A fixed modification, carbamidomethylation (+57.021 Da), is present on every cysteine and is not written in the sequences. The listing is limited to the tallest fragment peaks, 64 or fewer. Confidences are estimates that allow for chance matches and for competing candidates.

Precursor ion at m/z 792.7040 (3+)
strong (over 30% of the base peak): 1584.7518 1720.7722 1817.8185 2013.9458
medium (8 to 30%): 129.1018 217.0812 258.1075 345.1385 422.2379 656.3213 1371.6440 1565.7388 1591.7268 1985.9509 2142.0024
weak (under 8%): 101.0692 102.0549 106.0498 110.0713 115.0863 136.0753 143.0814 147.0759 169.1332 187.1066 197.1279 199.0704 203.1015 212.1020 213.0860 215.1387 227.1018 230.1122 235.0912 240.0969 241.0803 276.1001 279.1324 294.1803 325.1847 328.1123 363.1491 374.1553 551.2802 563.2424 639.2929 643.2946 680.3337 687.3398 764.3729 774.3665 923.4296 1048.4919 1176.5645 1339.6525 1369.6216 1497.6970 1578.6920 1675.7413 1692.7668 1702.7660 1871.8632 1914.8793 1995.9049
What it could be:
* AAGDETGAKVERADGYEPPVQES	strong, 85%
Mods: none; Calculated monoisotopic mass: 2375.0877 Da; Error: +1.0 ppm; Explained intensity: 66%; Species: Mus musculus
Ion assignments: 1720.7722 b17 | 2013.9458 b20 | 1817.8185 b18 | 217.0812 y2-H2O | 2142.0024 b21 | 656.3213 y6 | 1985.9509 a20 | 422.2379 int PPVQ | 1591.7268 b16 | 345.1385 y3-H2O | 1371.6440 b14 | 258.1075 int QE | 1692.7668 a17 | 101.0692 Q immonium | 1914.8793 b19 | 106.0498 y1 | 1702.7660 b17-H2O | 294.1803 int PPV | 136.0753 Y immonium | 363.1491 y3 | 102.0549 E immonium | 115.0863 a2 | 227.1018 int EP | 240.0969 int QE-H2O | 143.0814 b2 | 197.1279 int PV | 169.1332 int PV-CO | 230.1122 int TGA | 551.2802 int PPVQE | 639.2929 y6-NH3 | 212.1020 int TGA-H2O | 235.0912 y2 | 325.1847 int PVQ

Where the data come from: The sample comes from Mus musculus. These are peptides measured without any protease digest. The instrument in this experiment was Q Exactive.